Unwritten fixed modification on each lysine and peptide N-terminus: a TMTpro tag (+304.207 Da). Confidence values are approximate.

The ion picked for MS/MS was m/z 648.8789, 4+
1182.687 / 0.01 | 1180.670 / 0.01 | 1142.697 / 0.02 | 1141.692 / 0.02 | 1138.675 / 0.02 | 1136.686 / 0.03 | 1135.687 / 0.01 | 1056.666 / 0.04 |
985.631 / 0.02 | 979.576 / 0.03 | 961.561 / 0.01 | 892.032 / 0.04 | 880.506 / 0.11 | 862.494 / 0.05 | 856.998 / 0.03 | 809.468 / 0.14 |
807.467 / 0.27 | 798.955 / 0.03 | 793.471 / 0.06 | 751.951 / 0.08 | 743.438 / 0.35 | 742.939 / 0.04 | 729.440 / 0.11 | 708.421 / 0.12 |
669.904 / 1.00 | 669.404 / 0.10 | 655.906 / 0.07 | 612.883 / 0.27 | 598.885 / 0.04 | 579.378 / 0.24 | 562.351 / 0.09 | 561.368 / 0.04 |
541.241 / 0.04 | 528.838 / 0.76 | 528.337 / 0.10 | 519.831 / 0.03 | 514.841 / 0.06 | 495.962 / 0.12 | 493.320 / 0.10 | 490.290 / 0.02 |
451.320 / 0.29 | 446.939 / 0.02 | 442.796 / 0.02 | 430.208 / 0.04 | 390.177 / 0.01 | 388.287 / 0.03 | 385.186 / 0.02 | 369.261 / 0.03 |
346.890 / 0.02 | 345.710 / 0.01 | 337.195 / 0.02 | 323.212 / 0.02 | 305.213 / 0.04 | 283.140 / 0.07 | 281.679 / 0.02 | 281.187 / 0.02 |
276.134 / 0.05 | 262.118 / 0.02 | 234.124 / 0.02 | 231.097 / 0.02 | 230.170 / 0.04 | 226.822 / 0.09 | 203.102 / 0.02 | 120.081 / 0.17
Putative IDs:
  KFTAPANFQVATEQK 0.99
Mass error: -1.1 ppm; Share of listed intensity explained: 79%; Protein match: Xanthine dehydrogenase (xdhA, Q6MJY3); Organism: Bdellovibrio bacteriovorus; Measured neutral mass: 2591.486 Da; Order not fixed by the main ion series: P5-A6
Fragment assignments:
120.081 immonium F
203.102 internal-TE-CO
231.097 internal-TE
234.124 internal-NF-CO
262.118 internal-NF
276.134 internal-FQ
281.679 y2-NH3^2+
283.140 internal-PAN
305.213 whole tag
345.710 y3-H2O^2+
369.261 b1^2+
390.177 internal-NFQ
430.208 internal-PANF
442.796 b2^2+
451.320 y1
490.290 y6^2+
493.320 b3^2+
519.831 b4-H2O^2+
528.838 b4^2+
561.368 y2-H2O
562.351 y2-NH3
579.378 y2
612.883 b6^2+
669.904 b7^2+
708.421 y3
743.438 b8^2+
798.955 b9-NH3^2+
807.467 b9^2+
809.468 y4
856.998 b10^2+
862.494 y5-H2O
880.506 y5
961.561 y6-H2O
979.576 y6
985.631 b3
1056.666 b4
1136.686 b5-NH3

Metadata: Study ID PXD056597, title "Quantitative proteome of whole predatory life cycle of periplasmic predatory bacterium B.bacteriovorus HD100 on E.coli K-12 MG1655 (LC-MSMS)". Sampled organism(s): Bdellovibrio bacteriovorus HD100. The sample: strain: HD100 and K-12 MG1655; material: cell pellet; genotype: wild type; medium: Ca/HEPES buffer. Proteins were cut into peptides with trypsin. Data acquired on Orbitrap Fusion Lumos.